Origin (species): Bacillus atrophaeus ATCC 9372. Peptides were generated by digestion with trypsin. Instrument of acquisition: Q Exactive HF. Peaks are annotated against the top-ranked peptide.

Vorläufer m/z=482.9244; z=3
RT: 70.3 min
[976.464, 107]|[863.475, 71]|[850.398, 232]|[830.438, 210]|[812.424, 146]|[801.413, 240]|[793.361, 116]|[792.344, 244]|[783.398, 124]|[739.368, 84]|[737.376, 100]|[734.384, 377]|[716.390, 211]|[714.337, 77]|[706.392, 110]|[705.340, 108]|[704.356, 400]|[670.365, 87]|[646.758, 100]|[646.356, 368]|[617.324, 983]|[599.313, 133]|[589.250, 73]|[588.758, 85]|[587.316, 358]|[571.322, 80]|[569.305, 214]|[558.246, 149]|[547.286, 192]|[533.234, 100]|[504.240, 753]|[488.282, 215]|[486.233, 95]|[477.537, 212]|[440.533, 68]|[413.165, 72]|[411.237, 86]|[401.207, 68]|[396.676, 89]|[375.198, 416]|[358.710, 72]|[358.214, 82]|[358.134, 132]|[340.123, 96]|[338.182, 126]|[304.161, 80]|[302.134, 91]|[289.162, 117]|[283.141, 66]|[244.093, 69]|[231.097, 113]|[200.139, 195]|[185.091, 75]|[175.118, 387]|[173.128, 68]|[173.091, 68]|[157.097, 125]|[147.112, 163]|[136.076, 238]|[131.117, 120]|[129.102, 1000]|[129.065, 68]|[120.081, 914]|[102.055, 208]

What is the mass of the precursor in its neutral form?
Multiplying (m/z − 1.00728) by 3 gives a neutral mass of 1445.751 Da.

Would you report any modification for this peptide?
No modification to report.

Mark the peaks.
{"y_1": 175.118, "y_3": 375.198, "y_4": 504.240, "y_5": 617.324, "y_6": 704.356, "y_7": 801.413, "y_7^2+": 401.207, "b_2": 157.097, "b_3": 304.161, "b_5": 547.286, "b_6": 646.356, "b_8": 830.438, "y_4-H2O": 486.233, "y_5-H2O": 599.313, "y_7-H2O": 783.398, "b_8-H2O": 812.424, "a_2": 129.102, "internal PS": 185.091, "immonium E": 102.055, "immonium F": 120.081}

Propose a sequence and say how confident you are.
VGFKDVPSLEAER (0.99)

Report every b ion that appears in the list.
b2, b3, b5, b6 and b8.

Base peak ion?
The annotation at m/z 129.102 is a_2, which stands for the first 2 residues (VG), charge 1+, minus CO.

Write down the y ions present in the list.
y1, y3, y4, y5, y6 and y7.

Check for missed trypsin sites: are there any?
After K4; 1 in total.